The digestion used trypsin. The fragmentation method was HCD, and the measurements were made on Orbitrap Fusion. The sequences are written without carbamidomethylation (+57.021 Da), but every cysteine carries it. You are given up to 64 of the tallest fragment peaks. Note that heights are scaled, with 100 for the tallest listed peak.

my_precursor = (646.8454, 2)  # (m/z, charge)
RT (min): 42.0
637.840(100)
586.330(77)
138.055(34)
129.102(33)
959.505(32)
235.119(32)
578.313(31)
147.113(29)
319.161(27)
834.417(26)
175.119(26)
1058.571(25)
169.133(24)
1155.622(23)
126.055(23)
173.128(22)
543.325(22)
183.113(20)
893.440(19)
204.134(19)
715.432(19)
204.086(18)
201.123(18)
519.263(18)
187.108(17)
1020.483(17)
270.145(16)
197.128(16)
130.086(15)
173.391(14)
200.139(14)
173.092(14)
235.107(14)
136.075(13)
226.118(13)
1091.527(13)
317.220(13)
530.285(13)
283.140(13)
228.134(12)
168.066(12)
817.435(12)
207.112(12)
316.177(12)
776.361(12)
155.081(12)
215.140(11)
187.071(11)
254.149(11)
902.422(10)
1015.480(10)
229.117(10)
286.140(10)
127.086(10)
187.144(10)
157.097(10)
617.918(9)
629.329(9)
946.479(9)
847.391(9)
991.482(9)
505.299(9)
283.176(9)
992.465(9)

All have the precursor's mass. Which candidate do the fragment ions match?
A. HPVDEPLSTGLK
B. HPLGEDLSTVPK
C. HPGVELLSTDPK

Answer: A, HPVDEPLSTGLK. Matching b and y ions: 9 for A, 5 for B and 5 for C.

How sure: 99%
Matched peaks: 129.10 [y1-H2O], 130.09 [y1-NH3], 147.11 [y1], 235.12 [b2], 316.18 [b3-H2O], 317.22 [y3], 505.30 [y5], 578.31 [y11(2+)], 637.84 [p-H2O(2+)], 715.43 [y7], 959.51 [y9], 1015.48 [b10-H2O], 1058.57 [y10], 1155.62 [y11]